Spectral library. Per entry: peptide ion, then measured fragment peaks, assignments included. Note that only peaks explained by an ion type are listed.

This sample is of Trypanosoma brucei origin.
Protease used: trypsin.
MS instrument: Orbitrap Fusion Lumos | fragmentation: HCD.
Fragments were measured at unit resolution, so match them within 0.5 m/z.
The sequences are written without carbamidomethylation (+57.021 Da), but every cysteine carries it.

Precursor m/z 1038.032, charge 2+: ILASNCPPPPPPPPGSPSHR
• 175.18:17 = y(1)
• 227.21:10 = b(2)
• 298.24:9 = b(3)
• 496.29:14 = y(4)
• 499.23:12 = b(5)
• 514.98:74 = y(10)²⁺
• 563.28:32 = y(11)²⁺
• 612.02:100 = y(12)²⁺
• 659.30:16 = b(6)
• 708.79:42 = y(14)²⁺
• 737.42:12 = y(7)
• 834.41:25 = y(8)
• 914.52:10 = y(9)-NH3
• 931.53:43 = y(9)
• 1028.63:55 = y(10)
• 1125.70:66 = y(11)
• 1126.67:34 = y(11) isotope
• 1222.72:70 = y(12)
• 1223.71:51 = y(12) isotope
• 1319.76:95 = y(13)
• 1320.78:59 = y(13) isotope
• 1416.82:78 = y(14)
• 1417.81:59 = y(14) isotope
How sure: confident

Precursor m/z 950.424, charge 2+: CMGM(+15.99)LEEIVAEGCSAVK
• 264.08:31 = a(2)
• 349.19:100 = b(3)
• 478.22:30 = b(4)-H2O
• 496.16:61 = b(4)
• 564.25:32 = y(5)
• 621.31:49 = y(6)
• 646.32:42 = y(12)²⁺
• 733.33:29 = y(7)-NH3
• 750.42:34 = y(7)
• 803.39:34 = y(8)-H2O
• 821.49:89 = y(8)
• 822.41:46 = y(8) isotope
• 920.51:84 = y(9)
• 941.60:39 = prec-H2O²⁺
• 1033.60:37 = y(10)
• 1162.73:54 = y(11)
• 1291.68:64 = y(12)
• 1404.80:43 = y(13)
How sure: probable
Next best: CM(+15.99)GMLEEIVAEGCSAVK - unlikely